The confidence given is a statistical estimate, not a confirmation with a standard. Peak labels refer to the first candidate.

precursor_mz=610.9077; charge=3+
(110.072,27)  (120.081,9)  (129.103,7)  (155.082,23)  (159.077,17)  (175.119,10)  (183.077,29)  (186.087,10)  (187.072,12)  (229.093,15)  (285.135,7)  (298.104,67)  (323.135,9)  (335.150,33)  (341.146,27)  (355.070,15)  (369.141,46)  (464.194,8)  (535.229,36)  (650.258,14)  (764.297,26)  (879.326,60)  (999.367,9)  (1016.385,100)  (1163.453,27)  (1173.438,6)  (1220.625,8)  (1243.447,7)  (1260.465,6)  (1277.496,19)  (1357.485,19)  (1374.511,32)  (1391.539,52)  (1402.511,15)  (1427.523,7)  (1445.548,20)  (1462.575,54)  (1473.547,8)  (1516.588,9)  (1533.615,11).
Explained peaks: 175.119 [y1] | 335.150 [y2] | 464.194 [y3] | 535.229 [y4] | 650.258 [y5] | 764.297 [y6] | 879.326 [y7] | 1016.385 [y8] | 1163.453 [y9] | 1277.496 [y10] | 1391.539 [y11] | 1462.575 [y12] | 1533.615 [y13] | 183.077 [b2] | 298.104 [b3] | 369.141 [b4] | 999.367 [y8-NH3] | 1260.465 [y10-NH3] | 1374.511 [y11-NH3] | 1445.548 [y12-NH3] | 1516.588 [y13-NH3] | 155.082 [a2] | 341.146 [a4] | 159.077 [AD-CO internal] | 186.087 [AN internal] | 187.072 [AD internal] | 229.093 [NN internal] | 285.135 [FH internal] | 110.072 [imm(H)] | 120.081 [imm(F)]
Candidates, best first:
#1 [-17.0265]-QADAANNFHDNDAEC[+57.0215]R (very strong)
Modifications: cyclisation to pyroglutamate on the N-terminus and carbamidomethylation on C15; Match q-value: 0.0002; Source protein: Variant surface glycoprotein MITAT 1.2 (P26332); Precursor neutral mass: 1829.701 Da

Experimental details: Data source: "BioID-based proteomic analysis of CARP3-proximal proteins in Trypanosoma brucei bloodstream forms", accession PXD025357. Sample source (organism): Trypanosoma brucei. The study asks which proteins lie close to the flagellar tip protein CARP3, which is needed for social motility and tsetse fly salivary gland colonization in Trypanosoma brucei. Sample conditions: material: cells; time: bloodstream form. Protease for the digest: trypsin. Instrument = Q Exactive. Note that fragments of known charge are reported as if singly charged.